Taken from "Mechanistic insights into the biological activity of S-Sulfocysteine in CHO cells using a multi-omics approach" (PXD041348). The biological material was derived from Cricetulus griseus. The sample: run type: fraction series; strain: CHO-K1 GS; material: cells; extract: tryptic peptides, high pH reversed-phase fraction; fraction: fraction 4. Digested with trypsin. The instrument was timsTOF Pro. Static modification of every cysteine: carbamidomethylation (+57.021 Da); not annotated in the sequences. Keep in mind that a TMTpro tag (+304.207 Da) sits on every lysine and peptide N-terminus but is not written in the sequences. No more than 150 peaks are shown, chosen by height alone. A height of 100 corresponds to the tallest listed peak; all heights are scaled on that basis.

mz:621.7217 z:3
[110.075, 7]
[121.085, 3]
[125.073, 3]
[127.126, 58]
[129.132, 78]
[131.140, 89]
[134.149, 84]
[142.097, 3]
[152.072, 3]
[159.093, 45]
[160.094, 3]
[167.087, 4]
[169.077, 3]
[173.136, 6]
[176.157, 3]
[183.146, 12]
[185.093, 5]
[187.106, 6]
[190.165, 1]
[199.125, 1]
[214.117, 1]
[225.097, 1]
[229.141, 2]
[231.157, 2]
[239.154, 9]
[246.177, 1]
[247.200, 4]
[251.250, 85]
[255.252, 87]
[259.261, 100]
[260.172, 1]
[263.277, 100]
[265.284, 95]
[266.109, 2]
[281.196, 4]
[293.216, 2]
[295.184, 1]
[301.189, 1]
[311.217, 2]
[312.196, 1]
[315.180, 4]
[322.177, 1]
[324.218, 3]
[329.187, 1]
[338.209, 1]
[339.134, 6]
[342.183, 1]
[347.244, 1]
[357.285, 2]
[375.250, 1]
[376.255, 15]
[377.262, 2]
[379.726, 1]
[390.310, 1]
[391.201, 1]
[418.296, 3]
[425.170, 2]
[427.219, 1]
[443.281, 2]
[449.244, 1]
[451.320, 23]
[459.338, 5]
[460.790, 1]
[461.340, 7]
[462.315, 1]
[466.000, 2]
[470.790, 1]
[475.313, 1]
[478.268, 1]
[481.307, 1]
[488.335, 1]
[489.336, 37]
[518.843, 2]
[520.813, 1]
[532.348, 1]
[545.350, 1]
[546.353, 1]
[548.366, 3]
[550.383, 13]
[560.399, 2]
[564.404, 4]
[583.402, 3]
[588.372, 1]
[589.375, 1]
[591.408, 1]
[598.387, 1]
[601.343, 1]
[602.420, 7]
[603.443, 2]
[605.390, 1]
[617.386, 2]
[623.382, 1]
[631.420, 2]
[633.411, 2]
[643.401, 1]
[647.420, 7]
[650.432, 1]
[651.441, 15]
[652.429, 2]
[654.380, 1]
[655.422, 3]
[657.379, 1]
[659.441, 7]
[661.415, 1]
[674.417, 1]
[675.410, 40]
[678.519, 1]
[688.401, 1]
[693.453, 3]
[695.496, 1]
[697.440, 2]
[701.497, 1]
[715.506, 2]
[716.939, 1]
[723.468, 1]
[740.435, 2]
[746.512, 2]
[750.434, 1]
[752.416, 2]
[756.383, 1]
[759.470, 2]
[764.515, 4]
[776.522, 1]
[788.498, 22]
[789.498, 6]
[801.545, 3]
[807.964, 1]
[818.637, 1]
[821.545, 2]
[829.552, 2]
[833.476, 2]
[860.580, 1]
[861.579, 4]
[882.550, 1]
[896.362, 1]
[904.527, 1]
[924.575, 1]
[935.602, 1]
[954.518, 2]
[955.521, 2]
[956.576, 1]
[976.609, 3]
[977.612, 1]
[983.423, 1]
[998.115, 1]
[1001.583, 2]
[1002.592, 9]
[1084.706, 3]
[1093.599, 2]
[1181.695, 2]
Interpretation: ALWLVDPLTVK
Reliability: 0.99
Modified residues: only the fixed ones; Formula: C77[13C]14H149N15[15N]4O21; Precursor mass error: -5.0 ppm; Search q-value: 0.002; Termini: one end was not made by the enzyme; Order not shown by the fragments: none
Peak annotations: 127.126 (reporter ion), 129.132 (reporter ion), 131.140 (reporter ion), 134.149 (reporter ion), 159.093 (imm(W)), 376.255 (b1), 377.262 (b1 isotope), 427.219 (internal DPLT), 451.320 (y1), 461.340 (a2), 489.336 (b2), 550.383 (y2), 647.420 (a3), 651.441 (y3), 675.410 (b3), 746.512 (y4-H2O), 764.515 (y4), 788.498 (b4), 789.498 (b4 isotope), 861.579 (y5), 976.609 (y6), 977.612 (y6 isotope), 1002.592 (b6)